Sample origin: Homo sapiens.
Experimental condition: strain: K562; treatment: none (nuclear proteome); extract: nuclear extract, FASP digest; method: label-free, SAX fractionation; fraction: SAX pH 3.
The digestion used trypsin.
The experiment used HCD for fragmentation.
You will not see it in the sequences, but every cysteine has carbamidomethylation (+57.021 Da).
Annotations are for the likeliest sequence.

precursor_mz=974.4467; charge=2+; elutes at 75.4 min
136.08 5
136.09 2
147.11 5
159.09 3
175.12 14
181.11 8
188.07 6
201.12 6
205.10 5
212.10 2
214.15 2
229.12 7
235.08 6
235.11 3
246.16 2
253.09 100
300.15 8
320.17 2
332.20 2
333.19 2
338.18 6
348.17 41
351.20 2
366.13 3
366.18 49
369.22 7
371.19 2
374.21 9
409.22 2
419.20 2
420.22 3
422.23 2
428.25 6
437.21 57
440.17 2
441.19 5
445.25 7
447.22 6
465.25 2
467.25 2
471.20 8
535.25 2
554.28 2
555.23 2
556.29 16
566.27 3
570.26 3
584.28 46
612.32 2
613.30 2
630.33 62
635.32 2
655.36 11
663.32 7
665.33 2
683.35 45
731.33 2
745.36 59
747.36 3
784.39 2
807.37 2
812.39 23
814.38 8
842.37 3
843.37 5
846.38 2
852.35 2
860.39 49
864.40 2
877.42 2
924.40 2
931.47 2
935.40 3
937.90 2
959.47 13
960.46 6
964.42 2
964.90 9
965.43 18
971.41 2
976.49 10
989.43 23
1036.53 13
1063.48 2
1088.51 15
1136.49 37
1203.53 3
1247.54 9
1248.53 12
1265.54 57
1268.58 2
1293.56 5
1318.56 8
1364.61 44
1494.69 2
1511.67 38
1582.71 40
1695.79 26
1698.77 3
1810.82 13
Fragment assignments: {"y1": 175.12, "internal DI-28": 201.12, "internal DI": 229.12, "b2-18": 235.08, "y2": 246.16, "b2": 253.09, "internal DIA": 300.15, "a3": 338.18, "b3-18": 348.17, "b3": 366.18, "y4": 374.21, "a4": 409.22, "b4-18": 419.20, "b4": 437.21, "y5": 445.25, "internal DIAF": 447.22, "y6-17": 556.29, "b5-18": 566.27, "b5": 584.28, "y7": 630.33, "a6": 655.36, "b6": 683.35, "y8": 745.36, "a7": 784.39, "b7": 812.39, "y9-18": 842.37, "y9": 860.39, "b8": 959.47, "precursor-18(2+)": 965.43, "y10-18": 971.41, "y10": 989.43, "b9": 1088.51, "y11": 1136.49, "b10": 1203.53, "y12-18": 1247.54, "y12-18 M+1": 1248.53, "y12": 1265.54, "b11": 1318.56, "y13": 1364.61, "y14": 1511.67, "y15": 1582.71, "y16": 1695.79, "y17": 1810.82}
ID: HDIAFVEFEN(deam)DGQAGAAR [99%]
Mods: deamidation on N10 | Molecular formula: C84H122N24O30 | Measured neutral mass: 1946.879 Da